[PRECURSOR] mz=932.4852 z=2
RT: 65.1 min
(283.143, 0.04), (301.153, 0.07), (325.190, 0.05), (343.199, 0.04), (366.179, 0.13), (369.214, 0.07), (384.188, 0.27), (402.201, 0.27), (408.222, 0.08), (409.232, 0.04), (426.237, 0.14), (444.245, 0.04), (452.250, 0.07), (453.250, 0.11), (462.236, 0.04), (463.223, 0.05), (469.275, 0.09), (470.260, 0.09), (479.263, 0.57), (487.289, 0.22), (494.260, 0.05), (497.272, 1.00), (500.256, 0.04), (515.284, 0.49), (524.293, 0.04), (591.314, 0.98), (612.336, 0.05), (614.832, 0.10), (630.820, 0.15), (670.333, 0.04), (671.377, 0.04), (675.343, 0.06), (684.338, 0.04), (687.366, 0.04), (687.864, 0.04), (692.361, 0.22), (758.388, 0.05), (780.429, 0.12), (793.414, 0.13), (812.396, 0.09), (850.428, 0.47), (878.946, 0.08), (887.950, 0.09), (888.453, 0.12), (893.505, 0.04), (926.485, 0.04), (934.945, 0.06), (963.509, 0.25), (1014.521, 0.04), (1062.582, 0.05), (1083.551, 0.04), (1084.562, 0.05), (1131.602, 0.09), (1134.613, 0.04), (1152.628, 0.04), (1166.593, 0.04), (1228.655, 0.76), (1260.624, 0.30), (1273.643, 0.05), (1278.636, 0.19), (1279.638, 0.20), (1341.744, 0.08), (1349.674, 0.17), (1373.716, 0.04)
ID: GATATLP[+15.9949]C[+71.0371]VLGTTPPSYK (prob. 0.75)
Neutral mass: 1862.956 Da
Peak labels: 494.260 (y4), 591.314 (y5 +P), 692.361 (y6 +T), 793.414 (y7 +T), 850.428 (y8 +G), 963.509 (y9 +L), 1062.582 (y10 +V), 1349.674 (y12 +P[+15.9949]C[+71.0371]), 675.343 (y12(2+)), 301.153 (b4), 402.201 (b5 +T), 515.284 (b6 +L), 1014.521 (b10), 1273.643 (b13 +GTT), 283.143 (b4-H2O), 384.188 (b5-H2O), 497.272 (b6-H2O), 487.289 (a6), 500.256 (internal-LP[+15.9949]C[+71.0371]V)

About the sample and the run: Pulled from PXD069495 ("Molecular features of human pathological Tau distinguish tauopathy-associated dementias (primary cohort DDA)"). Derived from Homo sapiens. Recorded for this sample: material: cerebral cortex; clinical group: Alzheimer disease; extract: sarkosyl-insoluble fraction. Cleaved with trypsin. The instrument in this experiment was timsTOF Pro.